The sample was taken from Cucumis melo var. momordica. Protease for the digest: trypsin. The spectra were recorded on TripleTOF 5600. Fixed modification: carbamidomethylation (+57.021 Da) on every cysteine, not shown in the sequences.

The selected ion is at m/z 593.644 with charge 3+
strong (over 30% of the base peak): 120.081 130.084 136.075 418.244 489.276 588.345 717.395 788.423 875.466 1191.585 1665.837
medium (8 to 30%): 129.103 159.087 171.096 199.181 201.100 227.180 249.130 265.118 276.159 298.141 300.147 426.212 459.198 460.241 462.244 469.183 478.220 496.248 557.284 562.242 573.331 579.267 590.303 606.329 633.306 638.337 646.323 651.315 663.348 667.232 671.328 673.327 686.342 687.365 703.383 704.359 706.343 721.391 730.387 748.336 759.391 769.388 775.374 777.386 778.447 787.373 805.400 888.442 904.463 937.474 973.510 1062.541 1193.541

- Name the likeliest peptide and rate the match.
  KWFQTNVSAEVAGSVR
Chance of being right: 0.99

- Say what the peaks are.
  y4+ at 418.24 | y5+ at 489.28 | y6+ at 588.35 | y7+ at 717.40 | y8+ at 788.42 | y9+ at 875.47 | b3+ at 462.24 | b4+ at 590.30 | b6+ at 805.40 | b7+ at 904.46 | b8++ at 496.25 | b9+ at 1062.54 | b10+ at 1191.59 | b6-H2O+ at 787.37 | immonium F at 120.08

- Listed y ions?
  y4, y5, y6, y7, y8 and y9.

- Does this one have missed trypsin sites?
  1 found, after K1.